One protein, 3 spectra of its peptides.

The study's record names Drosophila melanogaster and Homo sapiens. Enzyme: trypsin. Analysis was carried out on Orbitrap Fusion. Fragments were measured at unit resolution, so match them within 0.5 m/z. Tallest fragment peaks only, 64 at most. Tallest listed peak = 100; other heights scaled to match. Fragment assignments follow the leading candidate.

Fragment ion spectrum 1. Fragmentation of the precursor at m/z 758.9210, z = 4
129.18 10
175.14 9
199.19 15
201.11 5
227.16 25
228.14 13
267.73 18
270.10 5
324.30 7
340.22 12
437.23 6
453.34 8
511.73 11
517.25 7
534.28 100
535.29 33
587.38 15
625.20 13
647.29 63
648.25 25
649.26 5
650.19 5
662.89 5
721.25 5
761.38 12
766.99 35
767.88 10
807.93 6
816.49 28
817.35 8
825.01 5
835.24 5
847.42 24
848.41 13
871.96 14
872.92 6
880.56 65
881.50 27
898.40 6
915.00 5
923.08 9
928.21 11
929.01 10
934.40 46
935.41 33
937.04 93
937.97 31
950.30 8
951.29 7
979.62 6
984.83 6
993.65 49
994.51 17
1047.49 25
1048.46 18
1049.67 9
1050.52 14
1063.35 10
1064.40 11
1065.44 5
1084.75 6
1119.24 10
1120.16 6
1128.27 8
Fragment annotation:
ion	m/z
y1	175.14
y3	437.23
y4	534.28
y4^2+	267.73
y5	647.29
y5^2+	324.30
y7	847.42
y8	934.40
y9	1047.49
b6	721.25
b7	835.24
b9	1063.35
b13^2+	766.99
b13^3+	511.73
b14^2+	816.49
b15^2+	880.56
b16^2+	937.04
b16^3+	625.20
b17^2+	993.65
b18^2+	1050.52
y4-17	517.25
b15^3+ or b10-18^2+	587.38
y4 isotope	535.29
y5 isotope	648.25
y7 isotope	848.41
y8 isotope	935.41
y9 isotope	1048.46
Ranking:
1) VKDFC[Carbamidomethyl]ANLDKVNQVQIILSSILPYVR	firm, 99%

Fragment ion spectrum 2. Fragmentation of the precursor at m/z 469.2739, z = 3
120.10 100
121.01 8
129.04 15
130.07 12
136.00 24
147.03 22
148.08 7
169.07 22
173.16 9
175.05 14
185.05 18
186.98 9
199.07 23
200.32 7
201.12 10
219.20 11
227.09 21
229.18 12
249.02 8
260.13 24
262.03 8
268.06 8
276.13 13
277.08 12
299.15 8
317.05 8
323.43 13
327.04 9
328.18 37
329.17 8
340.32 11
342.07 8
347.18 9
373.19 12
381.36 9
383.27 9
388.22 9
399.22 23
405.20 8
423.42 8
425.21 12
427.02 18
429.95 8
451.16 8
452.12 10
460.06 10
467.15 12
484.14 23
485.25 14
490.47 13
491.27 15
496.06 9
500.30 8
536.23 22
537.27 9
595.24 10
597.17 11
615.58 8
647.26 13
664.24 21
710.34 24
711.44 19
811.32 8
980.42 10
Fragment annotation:
ion	m/z
y1	147.03
y2	260.13
y3	373.19
y4	536.23
y5	664.24
y6	811.32
y8^2+	490.47
b3	328.18
b6	595.24
y1-18	129.04
y5-17	647.26
a2 or y3^2+	186.98
imm F	120.10
imm Y	136.00
y4 isotope	537.27
Ranking:
1) VDLVPAFQYLLK	firm, 99%

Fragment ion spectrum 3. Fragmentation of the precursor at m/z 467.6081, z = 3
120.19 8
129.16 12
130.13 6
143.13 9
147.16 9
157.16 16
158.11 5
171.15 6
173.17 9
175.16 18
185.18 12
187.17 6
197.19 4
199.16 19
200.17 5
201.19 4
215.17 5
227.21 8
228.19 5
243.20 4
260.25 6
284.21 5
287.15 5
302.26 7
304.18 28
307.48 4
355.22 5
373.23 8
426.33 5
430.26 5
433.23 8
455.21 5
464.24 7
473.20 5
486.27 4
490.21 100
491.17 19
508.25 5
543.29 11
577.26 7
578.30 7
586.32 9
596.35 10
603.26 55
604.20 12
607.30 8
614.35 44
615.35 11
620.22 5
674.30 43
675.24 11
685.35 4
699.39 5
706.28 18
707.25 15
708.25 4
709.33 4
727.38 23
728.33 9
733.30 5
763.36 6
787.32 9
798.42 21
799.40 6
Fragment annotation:
ion	m/z
y1	175.16
y2	304.18
y3	433.23
y4	490.21
y5	603.26
y6	674.30
y7	787.32
y9^2+	486.27
b4	430.26
b5	543.29
b6	614.35
b7	727.38
b8	798.42
y1-18	157.16
y4-17	473.20
b6-18	596.35
y5-17 or a6	586.32
y4 isotope	491.17
y5 isotope	604.20
b6 isotope	615.35
y6 isotope	675.24
b7 isotope	728.33
b8 isotope	799.40
Ranking:
1) KLSTIALALGEER	firm, 99%

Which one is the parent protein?
Serine/threonine-protein phosphatase PP2A 65 kDa regulatory subunit (Pp2A-29B, P36179, Drosophila melanogaster).

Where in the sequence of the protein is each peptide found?
KLSTIALALGEER (36-48), VDLVPAFQYLLK (283-294), VKDFCANLDKVNQVQIILSSILPYVR (308-333).

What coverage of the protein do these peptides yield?
Of 591 residues, they cover 51 (9%).